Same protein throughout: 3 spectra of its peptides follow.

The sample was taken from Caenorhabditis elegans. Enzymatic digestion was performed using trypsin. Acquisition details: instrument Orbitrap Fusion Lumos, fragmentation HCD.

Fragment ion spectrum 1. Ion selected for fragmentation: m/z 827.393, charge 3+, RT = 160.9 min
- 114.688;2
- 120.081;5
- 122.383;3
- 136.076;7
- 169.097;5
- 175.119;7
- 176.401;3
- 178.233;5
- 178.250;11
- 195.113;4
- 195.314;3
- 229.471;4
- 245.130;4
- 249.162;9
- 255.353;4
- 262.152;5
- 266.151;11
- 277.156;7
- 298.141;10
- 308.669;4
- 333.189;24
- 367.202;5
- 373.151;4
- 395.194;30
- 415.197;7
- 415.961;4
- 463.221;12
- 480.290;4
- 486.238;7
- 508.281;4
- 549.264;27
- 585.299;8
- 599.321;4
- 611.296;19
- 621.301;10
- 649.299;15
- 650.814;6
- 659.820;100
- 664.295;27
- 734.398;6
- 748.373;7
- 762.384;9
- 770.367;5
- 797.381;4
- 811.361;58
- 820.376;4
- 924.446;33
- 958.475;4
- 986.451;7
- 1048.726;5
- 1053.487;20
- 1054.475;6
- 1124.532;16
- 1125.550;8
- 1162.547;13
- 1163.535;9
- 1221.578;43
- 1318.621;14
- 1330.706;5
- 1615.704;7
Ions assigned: 175.119 is y1 +R; 262.152 is y2 +S; 333.189 is y3 +A; 549.264 is y5 +TD; 664.295 is y6 +D; 811.361 is y7 +F; 924.446 is y8 +L; 1053.487 is y9 +E; 1124.532 is y10 +A; 1221.578 is y11 +P; 611.296 is y11++; 1318.621 is y12 +P; 659.820 is y12++; 277.156 is b2 +YL; 463.221 is b4 +AD; 649.299 is b5 +W; 762.384 is b6 +I; 1162.547 is b10; 650.814 is y12-H2O++; 958.475 is b8-H2O; 249.162 is a2; 169.097 is int. PA; 195.113 is int. PP; 266.151 is int. PPA; 298.141 is int. PAE; 373.151 is int. ADW; 395.194 is int. EPPA; 415.197 is int. DWI; 486.238 is int. LADW; 508.281 is int. PPAEL; 120.081 is immonium F; 136.076 is immonium Y
Proposed peptide: YLADWIVDGEPPAELFDTDASR
Match confidence: 99%

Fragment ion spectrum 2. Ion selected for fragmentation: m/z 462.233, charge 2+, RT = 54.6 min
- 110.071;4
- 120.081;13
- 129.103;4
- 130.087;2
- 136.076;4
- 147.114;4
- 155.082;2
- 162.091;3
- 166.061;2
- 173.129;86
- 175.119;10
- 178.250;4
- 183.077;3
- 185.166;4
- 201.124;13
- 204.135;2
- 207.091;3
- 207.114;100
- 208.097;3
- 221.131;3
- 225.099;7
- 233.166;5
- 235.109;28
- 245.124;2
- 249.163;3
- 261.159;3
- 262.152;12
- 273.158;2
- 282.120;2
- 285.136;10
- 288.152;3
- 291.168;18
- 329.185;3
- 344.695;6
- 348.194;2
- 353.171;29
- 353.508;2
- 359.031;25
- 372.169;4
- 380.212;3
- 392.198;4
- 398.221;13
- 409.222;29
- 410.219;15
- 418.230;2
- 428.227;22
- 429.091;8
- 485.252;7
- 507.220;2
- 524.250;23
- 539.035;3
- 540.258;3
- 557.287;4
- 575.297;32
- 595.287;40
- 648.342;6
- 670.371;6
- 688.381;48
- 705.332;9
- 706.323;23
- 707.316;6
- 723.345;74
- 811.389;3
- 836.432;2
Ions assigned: 175.119 is y1 +R; 262.152 is y2 +S; 409.222 is y3 +F; 524.250 is y4 +D; 595.287 is y5 +A; 723.345 is y6 +Q; 836.432 is y7 +I; 201.124 is b2 +SI; 329.185 is b3 +Q; 245.124 is y2-NH3; 392.198 is y3-NH3; 507.220 is y4-NH3; 705.332 is y6-H2O; 706.323 is y6-NH3; 353.171 is y6-H2O++; 173.129 is a2; 120.081 is immonium F
Proposed peptide: SIQADFSR
Match confidence: 99%
Probable co-eluting peptide: SFLFHSGK, 2+, precursor 461.74. Ions: 147.114 is y1; 204.135 is y2; 235.109 is b2; 291.168 is y3; 348.194 is b3; 428.227 is y4; 575.297 is y5; 688.381 is y6

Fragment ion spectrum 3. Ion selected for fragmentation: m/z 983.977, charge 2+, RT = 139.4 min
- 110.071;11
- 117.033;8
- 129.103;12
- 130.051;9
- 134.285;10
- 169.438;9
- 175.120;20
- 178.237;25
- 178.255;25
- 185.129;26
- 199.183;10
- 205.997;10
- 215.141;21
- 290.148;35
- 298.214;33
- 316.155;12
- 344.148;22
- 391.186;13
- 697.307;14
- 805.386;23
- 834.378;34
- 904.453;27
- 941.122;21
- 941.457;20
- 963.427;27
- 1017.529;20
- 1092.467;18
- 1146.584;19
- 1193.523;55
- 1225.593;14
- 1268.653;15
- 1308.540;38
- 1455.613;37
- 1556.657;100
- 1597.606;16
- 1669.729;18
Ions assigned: 175.120 is y1 +R; 290.148 is y2 +D; 834.378 is y7; 963.427 is y8 +E; 1092.467 is y9 +E; 1193.523 is y10 +T; 1308.540 is y11 +D; 1455.613 is y12 +F; 1556.657 is y13 +T; 1669.729 is y14 +I; 185.129 is b2 +LA; 298.214 is b3 +L; 215.141 is int. IT; 344.148 is int. LDD
Proposed peptide: LALITFDTEEGC[+57.0215]VLDDR
Match confidence: 99%

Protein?
Dimethylglycine dehydrogenase, mitochondrial (CELE_Y37E3.17, A0A486WWC6).

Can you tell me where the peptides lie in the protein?
SIQADFSR (325-332), YLADWIVDGEPPAELFDTDASR (395-416), LALITFDTEEGCVLDDR (752-768).

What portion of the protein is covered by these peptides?
They cover 47 of 840 residues (6%).